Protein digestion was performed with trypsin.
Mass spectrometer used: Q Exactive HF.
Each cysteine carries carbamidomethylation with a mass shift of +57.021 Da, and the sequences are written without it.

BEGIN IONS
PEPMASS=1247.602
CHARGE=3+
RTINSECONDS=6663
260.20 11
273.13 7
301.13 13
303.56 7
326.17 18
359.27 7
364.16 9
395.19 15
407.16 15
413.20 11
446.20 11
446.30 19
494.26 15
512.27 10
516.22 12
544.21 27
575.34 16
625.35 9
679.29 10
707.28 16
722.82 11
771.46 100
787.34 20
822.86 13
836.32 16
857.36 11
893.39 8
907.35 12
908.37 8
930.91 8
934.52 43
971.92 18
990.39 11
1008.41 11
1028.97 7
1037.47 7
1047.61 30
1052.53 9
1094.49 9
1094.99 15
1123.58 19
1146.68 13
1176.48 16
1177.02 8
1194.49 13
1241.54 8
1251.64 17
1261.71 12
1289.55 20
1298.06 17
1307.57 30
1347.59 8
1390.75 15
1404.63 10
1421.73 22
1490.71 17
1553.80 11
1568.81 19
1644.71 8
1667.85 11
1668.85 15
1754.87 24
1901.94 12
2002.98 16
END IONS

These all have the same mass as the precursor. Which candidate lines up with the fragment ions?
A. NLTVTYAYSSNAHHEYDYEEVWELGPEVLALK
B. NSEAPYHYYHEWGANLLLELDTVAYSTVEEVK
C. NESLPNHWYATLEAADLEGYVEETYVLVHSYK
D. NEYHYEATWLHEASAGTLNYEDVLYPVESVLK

D, namely NEYHYEATWLHEASAGTLNYEDVLYPVESVLK. Matched b and y ion counts: 2 for A, 0 for B, 0 for C and 28 for D.

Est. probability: 99%
Peaks accounted for: y2 = 260.20; y3 = 359.27; y4 = 446.30; y5 = 575.34; y7 = 771.46; y8 = 934.52; y9 = 1047.61; y10 = 1146.68; y11 = 1261.71; y12 = 1390.75; y13 = 1553.80; y14 = 1667.85; b3 = 407.16; b4 = 544.21; b5 = 707.28; b6 = 836.32; b7 = 907.35; b8 = 1008.41; b9 = 1194.49; b10 = 1307.57; b11 2+ = 722.82; b12 2+ = 787.34; b13 = 1644.71; b13 2+ = 822.86; b18 2+ = 1037.47; b19 2+ = 1094.49; b22 2+ = 1298.06; b23 2+ = 1347.59; b8-H2O = 990.39; b9-H2O = 1176.48; b10-H2O = 1289.55; b14-H2O 2+ = 857.36; b15-NH3 2+ = 893.39; b17-H2O 2+ = 971.92; a4 = 516.22; a5 = 679.29; internal YH-CO = 273.13; internal YH = 301.13; internal PVE = 326.17; internal PVES = 413.20; internal PVESV = 512.27; internal PVESVL = 625.35; b19 2+ isotope = 1094.99; y14 isotope = 1668.85